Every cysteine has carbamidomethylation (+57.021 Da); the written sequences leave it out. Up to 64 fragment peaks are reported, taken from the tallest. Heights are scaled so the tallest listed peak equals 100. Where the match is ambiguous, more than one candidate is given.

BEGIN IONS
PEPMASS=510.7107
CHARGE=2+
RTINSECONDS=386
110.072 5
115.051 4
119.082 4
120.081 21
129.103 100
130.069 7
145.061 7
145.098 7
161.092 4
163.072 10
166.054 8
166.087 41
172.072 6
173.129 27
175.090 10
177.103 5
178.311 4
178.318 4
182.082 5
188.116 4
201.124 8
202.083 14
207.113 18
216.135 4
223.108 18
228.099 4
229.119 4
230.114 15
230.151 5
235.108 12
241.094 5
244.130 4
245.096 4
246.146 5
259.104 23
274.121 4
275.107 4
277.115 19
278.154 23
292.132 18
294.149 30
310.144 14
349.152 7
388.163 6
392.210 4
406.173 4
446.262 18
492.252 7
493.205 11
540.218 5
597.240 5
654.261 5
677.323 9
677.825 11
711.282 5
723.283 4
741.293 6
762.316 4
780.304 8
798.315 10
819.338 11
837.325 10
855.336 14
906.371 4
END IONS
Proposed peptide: GGSGGSHGGGSGF - 0.95
Calculated monoisotopic mass: 1019.4057 Da | Mass error: +1.1 ppm | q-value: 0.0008 | Source protein: Keratin, type I cytoskeletal 9 (KRT9, P35527) | Species: Homo sapiens | Residues whose order the peaks leave open: G5-H7
Assigned peaks:
- 110.07: imm. H
- 115.05: b2
- 120.08: imm. F
- 166.09: y1
- 172.07: internal GGG
- 202.08: b3
- 223.11: y2
- 241.09: b4-18
- 259.10: b4
- 292.13: y3-18
- 310.14: y3
- 349.15: y4-18
- 406.17: y5-18
- 540.22: b7
- 597.24: b8
- 654.26: b9
- 711.28: b10
- 762.32: y9
- 780.30: b11-18
- 798.32: b11
- 819.34: y10
- 837.33: b12-18
- 855.34: b12
- 906.37: y11

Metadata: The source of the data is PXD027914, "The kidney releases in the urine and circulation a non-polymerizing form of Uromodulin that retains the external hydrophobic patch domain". Source species: Homo sapiens. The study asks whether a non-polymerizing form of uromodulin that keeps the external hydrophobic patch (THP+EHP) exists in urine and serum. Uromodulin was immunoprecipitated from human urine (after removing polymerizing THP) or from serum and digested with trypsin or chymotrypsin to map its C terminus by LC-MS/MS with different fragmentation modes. Conditions of this sample: method: Orbitrap Fusion Lumos, chymotrypsin digest, EThcD. Digestion of the proteins employed chymotrypsin. Ion dissociation was performed by HCD.